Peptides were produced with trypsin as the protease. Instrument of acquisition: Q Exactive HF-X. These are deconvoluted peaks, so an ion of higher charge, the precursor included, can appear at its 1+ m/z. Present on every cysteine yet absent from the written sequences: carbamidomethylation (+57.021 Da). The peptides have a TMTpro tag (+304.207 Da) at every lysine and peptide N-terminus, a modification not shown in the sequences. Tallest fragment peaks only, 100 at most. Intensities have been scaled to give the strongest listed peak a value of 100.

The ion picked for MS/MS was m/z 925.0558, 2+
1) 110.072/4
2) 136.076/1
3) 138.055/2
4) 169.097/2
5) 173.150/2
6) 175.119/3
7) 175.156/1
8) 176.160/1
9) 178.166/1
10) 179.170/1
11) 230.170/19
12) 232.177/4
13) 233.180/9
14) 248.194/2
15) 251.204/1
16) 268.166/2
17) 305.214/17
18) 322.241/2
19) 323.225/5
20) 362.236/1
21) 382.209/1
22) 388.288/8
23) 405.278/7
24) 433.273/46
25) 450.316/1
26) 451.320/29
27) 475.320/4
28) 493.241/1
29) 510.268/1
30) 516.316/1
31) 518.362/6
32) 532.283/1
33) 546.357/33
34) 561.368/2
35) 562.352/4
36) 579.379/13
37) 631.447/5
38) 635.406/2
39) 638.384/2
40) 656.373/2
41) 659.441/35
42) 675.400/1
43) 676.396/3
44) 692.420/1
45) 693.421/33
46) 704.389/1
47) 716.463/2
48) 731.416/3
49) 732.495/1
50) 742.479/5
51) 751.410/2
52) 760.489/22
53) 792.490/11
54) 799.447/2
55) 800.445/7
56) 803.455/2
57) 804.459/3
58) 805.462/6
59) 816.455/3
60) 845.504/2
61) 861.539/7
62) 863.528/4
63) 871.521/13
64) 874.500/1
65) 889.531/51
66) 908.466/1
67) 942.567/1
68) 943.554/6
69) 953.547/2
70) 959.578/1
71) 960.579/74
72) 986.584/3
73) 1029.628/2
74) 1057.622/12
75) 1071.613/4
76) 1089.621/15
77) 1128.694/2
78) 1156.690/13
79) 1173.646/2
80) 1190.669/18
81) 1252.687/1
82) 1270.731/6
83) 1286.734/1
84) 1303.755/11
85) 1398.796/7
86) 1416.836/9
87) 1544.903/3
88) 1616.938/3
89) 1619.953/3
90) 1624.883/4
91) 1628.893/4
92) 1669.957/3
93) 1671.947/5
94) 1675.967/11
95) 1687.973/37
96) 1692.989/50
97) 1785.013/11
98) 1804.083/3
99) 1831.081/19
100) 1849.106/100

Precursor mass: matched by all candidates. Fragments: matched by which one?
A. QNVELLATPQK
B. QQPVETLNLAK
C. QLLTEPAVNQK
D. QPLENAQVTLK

Answer: C
Compare the matched b and y ions: 6 for A, 4 for B, 20 for C and 4 for D.

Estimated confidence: 99%
Fragment assignments: 169.097 internal PA, 268.166 internal PAV, 305.214 intact tag, 382.209 internal PAVN, 405.278 a1, 433.273 b1, 451.320 y1, 510.268 internal PAVNQ, 518.362 a2, 546.357 b2, 561.368 y2-H2O, 562.352 y2-NH3, 579.379 y2, 631.447 a3, 659.441 b3, 676.396 y3-NH3, 693.421 y3, 732.495 a4, 742.479 b4-H2O, 760.489 b4, 792.490 y4, 861.539 a5, 863.528 y5, 871.521 b5-H2O, 889.531 b5, 943.554 y6-NH3, 960.579 y6, 986.584 b6, 1029.628 a7, 1057.622 b7, 1071.613 y7-H2O, 1089.621 y7, 1128.694 a8, 1156.690 b8, 1173.646 y8-NH3, 1190.669 y8, 1270.731 b9, 1286.734 y9-NH3, 1303.755 y9, 1398.796 b10, 1416.836 y10, 1849.106 prec